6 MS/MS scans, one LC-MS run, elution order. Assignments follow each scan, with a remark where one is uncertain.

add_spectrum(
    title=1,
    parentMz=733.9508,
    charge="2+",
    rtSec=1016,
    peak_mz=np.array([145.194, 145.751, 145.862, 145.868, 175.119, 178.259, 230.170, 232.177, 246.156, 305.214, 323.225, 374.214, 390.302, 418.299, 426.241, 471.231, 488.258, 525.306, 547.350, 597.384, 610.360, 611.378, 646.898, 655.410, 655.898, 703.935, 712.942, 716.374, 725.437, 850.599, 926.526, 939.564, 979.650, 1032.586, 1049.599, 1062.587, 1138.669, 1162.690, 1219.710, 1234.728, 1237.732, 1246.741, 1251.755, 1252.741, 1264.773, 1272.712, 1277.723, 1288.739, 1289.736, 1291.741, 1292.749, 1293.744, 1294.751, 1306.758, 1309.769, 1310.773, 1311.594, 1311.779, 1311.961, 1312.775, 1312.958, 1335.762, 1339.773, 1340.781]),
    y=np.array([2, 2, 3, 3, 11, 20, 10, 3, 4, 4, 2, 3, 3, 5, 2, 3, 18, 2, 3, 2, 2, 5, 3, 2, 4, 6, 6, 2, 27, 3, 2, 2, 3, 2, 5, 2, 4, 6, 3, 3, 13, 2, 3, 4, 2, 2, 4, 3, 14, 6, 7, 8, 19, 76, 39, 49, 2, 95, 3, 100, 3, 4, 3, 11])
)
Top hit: (+304.21)-LK(+304.21)ENQAR
Confidence: fairly high, 90%
Theoretical neutral mass: 1465.8862 Da | Intensity explained: 15% | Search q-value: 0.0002
Labelled peaks: {"175.119": "y1", "246.156": "y2", "374.214": "y3", "488.258": "y4", "1049.599": "y6", "525.306": "y6 2+", "418.299": "b1", "850.599": "b2", "979.650": "b3", "547.350": "b4 2+", "611.378": "b5 2+", "646.898": "b6 2+", "471.231": "y4-NH3", "1032.586": "y6-NH3", "390.302": "a1", "725.437": "prec-NH3 2+", "305.214": "whole tag"}

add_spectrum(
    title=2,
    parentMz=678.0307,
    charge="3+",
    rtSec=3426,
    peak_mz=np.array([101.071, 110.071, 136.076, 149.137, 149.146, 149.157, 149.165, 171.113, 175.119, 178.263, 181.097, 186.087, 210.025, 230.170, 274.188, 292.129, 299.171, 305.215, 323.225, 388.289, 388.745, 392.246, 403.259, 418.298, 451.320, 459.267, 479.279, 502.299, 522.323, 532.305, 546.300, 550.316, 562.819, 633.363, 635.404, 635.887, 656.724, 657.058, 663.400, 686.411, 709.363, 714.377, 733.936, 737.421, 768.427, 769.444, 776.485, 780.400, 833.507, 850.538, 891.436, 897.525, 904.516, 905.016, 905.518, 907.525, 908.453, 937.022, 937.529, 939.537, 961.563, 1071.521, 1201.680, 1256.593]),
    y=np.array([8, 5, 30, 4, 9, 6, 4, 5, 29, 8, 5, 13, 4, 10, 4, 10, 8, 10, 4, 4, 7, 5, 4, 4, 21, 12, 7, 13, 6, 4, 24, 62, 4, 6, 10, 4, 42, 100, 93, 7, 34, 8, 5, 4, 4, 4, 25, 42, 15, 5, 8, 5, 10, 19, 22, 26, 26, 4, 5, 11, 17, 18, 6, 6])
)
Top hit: (+304.21)-SSAILGQYQAYSGQVR
Confidence: high, 99%
Theoretical neutral mass: 2031.0710 Da | Intensity explained: 56% | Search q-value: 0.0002
Labelled peaks: {"175.119": "y1", "274.188": "y2", "459.267": "y4", "546.300": "y5", "709.363": "y6", "780.400": "y7", "908.453": "y8", "1071.521": "y9", "1256.593": "y11", "392.246": "b1", "479.279": "b2", "550.316": "b3", "663.400": "b4", "776.485": "b5", "833.507": "b6", "961.563": "b7", "891.436": "y8-NH3", "532.305": "b3-H2O", "522.323": "a3", "635.404": "a4", "171.113": "internal LG", "186.087": "internal GQ", "292.129": "internal QY", "299.171": "internal LGQ", "101.071": "imm. Q", "136.076": "imm. Y", "305.215": "whole tag"}

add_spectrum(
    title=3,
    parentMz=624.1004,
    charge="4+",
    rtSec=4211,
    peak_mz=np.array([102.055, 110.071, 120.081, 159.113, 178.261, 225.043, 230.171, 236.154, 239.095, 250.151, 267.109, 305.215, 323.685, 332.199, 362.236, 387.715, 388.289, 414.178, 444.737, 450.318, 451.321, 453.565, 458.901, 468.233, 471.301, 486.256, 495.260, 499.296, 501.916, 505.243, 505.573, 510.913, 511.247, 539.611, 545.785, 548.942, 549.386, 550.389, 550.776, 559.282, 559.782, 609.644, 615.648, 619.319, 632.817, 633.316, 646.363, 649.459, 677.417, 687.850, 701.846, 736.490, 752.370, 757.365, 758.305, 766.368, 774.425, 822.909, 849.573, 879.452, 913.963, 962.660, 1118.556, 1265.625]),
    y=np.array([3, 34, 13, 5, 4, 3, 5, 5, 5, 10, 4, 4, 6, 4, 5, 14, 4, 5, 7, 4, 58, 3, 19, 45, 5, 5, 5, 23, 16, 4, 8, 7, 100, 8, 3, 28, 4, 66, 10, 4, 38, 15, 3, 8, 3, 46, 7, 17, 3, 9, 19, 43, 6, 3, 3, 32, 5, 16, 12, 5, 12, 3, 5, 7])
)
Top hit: (+304.21)-GHFQNTEFHELISVVK(+304.21)
Confidence: high, 99%
Theoretical neutral mass: 2492.3673 Da | Intensity explained: 82% | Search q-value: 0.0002
Labelled peaks: {"451.321": "y1", "550.389": "y2", "649.459": "y3", "736.490": "y4", "849.573": "y5", "962.660": "y6", "362.236": "b1", "499.296": "b2", "250.151": "b2 2+", "646.363": "b3", "323.685": "b3 2+", "774.425": "b4", "387.715": "b4 2+", "444.737": "b5 2+", "495.260": "b6 2+", "1118.556": "b7", "559.782": "b7 2+", "1265.625": "b8", "633.316": "b8 2+", "701.846": "b9 2+", "468.233": "b9 3+", "766.368": "b10 2+", "511.247": "b10 3+", "822.909": "b11 2+", "548.942": "b11 3+", "879.452": "b12 2+", "615.648": "b13 3+", "486.256": "b6-H2O 2+", "550.776": "b7-H2O 2+", "757.365": "b10-H2O 2+", "913.963": "b13-H2O 2+", "471.301": "a2", "267.109": "internal HE", "414.178": "internal EFH", "102.055": "imm. E", "110.071": "imm. H", "120.081": "imm. F", "305.215": "whole tag"}

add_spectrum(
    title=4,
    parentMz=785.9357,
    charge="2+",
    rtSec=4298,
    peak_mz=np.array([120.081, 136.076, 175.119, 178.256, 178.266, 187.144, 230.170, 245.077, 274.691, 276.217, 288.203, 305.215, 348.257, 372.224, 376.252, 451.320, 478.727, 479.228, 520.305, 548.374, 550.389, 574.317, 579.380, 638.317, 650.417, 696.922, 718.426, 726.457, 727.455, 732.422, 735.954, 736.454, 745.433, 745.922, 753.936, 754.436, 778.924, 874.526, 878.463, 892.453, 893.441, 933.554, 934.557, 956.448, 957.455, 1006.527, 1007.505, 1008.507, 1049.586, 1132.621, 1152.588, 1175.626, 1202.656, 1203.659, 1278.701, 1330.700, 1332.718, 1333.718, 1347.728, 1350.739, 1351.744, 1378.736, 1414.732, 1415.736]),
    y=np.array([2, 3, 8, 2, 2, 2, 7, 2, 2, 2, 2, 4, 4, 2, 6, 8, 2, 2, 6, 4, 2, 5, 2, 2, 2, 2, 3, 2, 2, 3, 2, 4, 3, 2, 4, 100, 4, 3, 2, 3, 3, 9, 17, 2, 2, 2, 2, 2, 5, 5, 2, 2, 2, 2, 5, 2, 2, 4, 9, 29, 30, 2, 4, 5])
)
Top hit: (+304.21)-AM(+15.99)DFNGILTIR
Confidence: fairly high, 90%
Theoretical neutral mass: 1569.8510 Da | Intensity explained: 15% | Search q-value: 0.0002
Labelled peaks: {"175.119": "y1", "288.203": "y2", "933.554": "y8", "376.252": "b1", "638.317": "b3", "956.448": "b6", "372.224": "y3-NH3", "574.317": "b3-CH4SO", "892.453": "b6-CH4SO", "1378.736": "b10-H2O", "348.257": "a1", "753.936": "prec-CH4SO 2+", "120.081": "imm. F", "305.215": "whole tag", "957.455": "b6 isotope"}

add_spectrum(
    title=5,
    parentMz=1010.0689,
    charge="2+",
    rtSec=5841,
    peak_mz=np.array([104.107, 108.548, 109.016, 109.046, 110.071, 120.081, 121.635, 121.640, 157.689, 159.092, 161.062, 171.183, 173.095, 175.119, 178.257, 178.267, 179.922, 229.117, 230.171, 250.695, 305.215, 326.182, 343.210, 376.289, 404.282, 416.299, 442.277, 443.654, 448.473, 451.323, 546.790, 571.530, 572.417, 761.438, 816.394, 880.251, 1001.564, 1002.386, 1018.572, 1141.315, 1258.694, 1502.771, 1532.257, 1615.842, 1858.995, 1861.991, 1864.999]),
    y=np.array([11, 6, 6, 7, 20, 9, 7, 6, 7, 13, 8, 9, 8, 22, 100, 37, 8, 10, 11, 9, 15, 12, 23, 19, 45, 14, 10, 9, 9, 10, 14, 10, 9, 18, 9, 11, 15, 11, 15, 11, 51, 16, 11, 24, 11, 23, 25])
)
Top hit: (+304.21)-VIEDLSGPYIWVPAR
Confidence: high, 99%
Theoretical neutral mass: 2018.1162 Da | Intensity explained: 39% | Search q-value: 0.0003
Labelled peaks: {"175.119": "y1", "343.210": "y3", "442.277": "y4", "1001.564": "y8", "1258.694": "y11", "1502.771": "y13", "1615.842": "y14", "404.282": "b1", "761.438": "b4", "1018.572": "b7", "326.182": "y3-NH3", "376.289": "a1", "159.092": "imm. W", "305.215": "whole tag"}

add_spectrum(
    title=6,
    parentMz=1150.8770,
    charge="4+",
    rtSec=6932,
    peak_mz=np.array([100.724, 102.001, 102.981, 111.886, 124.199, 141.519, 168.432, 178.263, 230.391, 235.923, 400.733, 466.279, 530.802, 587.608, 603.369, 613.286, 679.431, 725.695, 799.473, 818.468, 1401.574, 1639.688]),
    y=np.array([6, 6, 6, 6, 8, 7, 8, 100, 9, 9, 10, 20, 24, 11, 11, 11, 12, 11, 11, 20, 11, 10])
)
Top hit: (+304.21)-LNATNIELATVQPGQNFHM(+15.99)FTK(+304.21)EELEEVIK(+304.21)DI
Confidence: low, 60%
Labelled peaks: {"679.431": "y3", "603.369": "b3", "818.468": "b5"}

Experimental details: The origin of the sample is Mus musculus. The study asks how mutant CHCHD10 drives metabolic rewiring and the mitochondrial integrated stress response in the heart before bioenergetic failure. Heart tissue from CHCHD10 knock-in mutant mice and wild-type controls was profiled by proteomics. Recorded for this sample: material: heart. Proteins were subjected to digestion with trypsin. Instrument: Orbitrap Fusion Lumos, HCD.